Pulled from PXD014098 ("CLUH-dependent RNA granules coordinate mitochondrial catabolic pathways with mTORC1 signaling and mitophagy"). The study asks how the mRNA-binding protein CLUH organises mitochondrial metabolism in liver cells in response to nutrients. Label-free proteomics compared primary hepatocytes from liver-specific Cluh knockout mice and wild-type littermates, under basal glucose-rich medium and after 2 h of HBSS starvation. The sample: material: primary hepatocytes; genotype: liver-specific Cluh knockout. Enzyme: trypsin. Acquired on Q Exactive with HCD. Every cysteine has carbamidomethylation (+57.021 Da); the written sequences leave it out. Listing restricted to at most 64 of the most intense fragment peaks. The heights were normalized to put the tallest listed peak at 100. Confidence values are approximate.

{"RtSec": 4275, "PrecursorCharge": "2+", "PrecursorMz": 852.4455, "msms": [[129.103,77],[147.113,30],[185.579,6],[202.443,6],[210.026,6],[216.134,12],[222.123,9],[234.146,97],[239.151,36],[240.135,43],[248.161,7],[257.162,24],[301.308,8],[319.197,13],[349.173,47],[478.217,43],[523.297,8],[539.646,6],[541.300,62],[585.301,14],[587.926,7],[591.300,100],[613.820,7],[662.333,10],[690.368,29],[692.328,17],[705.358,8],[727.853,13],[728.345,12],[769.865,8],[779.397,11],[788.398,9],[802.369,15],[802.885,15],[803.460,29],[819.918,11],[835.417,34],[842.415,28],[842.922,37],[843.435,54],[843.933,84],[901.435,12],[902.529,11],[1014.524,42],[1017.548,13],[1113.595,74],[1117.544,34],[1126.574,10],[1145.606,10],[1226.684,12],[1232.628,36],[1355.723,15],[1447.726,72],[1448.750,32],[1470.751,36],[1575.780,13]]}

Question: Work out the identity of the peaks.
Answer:
  147.113 y1 +K
  234.146 y2 +S
  349.173 y3 +D
  478.217 y4 +E
  591.300 y5 +L
  690.368 y6 +V
  803.460 y7 +L
  902.529 y8 +V
  1017.548 y9 +D
  1145.606 y10 +Q
  1232.628 y11 +S
  1447.726 y13 +SQ
  1575.780 y14 +Q
  788.398 y14^2
  257.162 b2 +KQ
  802.369 b7
  901.435 b8 +V
  1014.524 b9 +L
  1113.595 b10 +V
  1226.684 b11 +L
  1355.723 b12 +E
  1470.751 b13 +D
  779.397 b14^2 +S
  129.103 y1-H2O
  216.134 y2-H2O
  239.151 b2-H2O
  240.135 b2-NH3
  843.435 precursor-H2O^2
  843.933 precursor-NH3^2

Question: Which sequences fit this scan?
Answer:
1. KQSQSQDVLVLEDSK	very strong